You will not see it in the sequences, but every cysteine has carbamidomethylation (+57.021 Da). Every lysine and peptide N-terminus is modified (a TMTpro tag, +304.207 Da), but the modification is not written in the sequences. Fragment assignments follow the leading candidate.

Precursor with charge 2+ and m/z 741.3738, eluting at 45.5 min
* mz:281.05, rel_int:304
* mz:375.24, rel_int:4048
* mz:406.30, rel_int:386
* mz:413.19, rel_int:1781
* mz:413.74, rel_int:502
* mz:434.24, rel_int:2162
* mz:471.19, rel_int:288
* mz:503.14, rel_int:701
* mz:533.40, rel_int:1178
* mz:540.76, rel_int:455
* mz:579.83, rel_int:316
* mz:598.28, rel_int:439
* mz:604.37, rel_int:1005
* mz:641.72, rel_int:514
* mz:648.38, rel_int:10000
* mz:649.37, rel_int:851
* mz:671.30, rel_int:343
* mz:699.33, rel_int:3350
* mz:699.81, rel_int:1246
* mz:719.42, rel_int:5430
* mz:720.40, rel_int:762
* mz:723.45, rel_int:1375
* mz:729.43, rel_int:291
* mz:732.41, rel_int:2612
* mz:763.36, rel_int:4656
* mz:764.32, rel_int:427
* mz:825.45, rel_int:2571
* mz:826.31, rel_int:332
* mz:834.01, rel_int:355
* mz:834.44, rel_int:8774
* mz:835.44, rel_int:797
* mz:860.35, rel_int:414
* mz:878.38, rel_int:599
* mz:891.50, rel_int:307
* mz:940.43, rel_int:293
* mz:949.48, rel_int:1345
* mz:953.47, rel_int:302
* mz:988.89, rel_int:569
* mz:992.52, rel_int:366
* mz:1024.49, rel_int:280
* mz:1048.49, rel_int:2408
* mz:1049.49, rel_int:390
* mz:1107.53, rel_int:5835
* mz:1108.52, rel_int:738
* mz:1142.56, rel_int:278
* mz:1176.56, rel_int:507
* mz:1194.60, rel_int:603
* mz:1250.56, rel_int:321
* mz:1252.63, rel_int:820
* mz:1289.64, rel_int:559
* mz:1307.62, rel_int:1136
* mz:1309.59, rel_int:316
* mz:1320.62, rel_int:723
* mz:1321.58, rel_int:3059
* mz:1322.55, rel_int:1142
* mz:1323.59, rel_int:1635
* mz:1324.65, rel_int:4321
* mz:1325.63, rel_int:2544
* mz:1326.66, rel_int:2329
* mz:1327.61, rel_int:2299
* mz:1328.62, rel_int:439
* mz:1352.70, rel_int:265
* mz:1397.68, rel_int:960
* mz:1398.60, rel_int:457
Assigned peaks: 648.38 = y(6) | 834.44 = b(5) | 1107.53 = b(8) | 719.42 = b(4) | 763.36 = y(7) | 375.24 = y(3) | 732.41 = p-H2O 2+ | 1048.49 = y(10) | 434.24 = b(1) | 949.48 = y(9) | 533.40 = b(2) | 1307.62 = b(10) | 604.37 = b(3) | 649.37 = y(6) iso1 | 835.44 = b(5) iso1 | 720.40 = b(4) iso1 | 1108.52 = b(8) iso1 | 1194.60 = b(9) | 878.38 = y(8) | 1289.64 = b(10)-H2O | 1176.56 = b(9)-H2O | 764.32 = y(7) iso1 | 860.35 = y(8)-H2O | 1049.49 = y(10) iso1 | 406.30 = a(1) | 992.52 = b(7) | 891.50 = b(6)
Shortlist: {"EVADDGTDSIR": 0.99}
Mods: only the fixed ones | Formula: C54[13C]7H101N15[15N]2O25 | Monoisotopic mass: 1480.7330 Da | Bonds covered: 10 of 10 | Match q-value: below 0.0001 | From protein: Succinate dehydrogenase flavoprotein subunit (KY5_4959c, A0A291QEP0) | Residues: 556-566 | Organism: Streptomyces formicae | Measured neutral mass: 1480.733 Da | Order not shown by the fragments: none

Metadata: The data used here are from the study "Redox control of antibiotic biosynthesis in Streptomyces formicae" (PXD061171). The origin of the sample is Streptomyces formicae. Conditions of this sample: material: whole-cell biomass; medium: SFM agar; time: 5 days growth. Peptides were produced with trypsin as the protease. The instrument in this experiment was Orbitrap Eclipse; ions were fragmented by CID. Fragment m/z values are accurate only to about 0.5.